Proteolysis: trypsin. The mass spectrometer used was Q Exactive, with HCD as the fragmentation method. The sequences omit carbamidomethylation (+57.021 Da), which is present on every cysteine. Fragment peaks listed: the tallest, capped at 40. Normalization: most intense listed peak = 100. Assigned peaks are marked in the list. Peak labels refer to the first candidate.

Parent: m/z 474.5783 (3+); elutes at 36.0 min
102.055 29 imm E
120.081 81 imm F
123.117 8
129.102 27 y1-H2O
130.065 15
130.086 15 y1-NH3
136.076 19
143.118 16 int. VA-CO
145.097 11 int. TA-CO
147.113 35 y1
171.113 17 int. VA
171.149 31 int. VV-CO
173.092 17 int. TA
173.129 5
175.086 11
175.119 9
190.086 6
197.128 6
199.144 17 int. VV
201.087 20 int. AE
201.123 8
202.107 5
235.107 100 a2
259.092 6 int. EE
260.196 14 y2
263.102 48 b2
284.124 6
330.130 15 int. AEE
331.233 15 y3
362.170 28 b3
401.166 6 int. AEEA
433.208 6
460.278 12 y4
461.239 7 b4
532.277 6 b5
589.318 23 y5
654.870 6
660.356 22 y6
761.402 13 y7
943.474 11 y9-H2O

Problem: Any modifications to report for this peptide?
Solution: None.

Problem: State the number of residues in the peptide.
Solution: Its length is 13 residues.

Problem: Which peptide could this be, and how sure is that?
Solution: DFVVAETAEEALK
Probability correct: 99%

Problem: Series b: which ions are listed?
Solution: b2, b3, b4 and b5.

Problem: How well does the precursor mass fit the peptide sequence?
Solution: Since the calculated m/z is 474.5768, the error works out to +3.2 ppm.

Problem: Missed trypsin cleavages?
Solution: No missed cleavages.

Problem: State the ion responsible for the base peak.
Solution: Peak m/z 235.107 -> a2: the first 2 residues (DF), charge 1+, minus CO.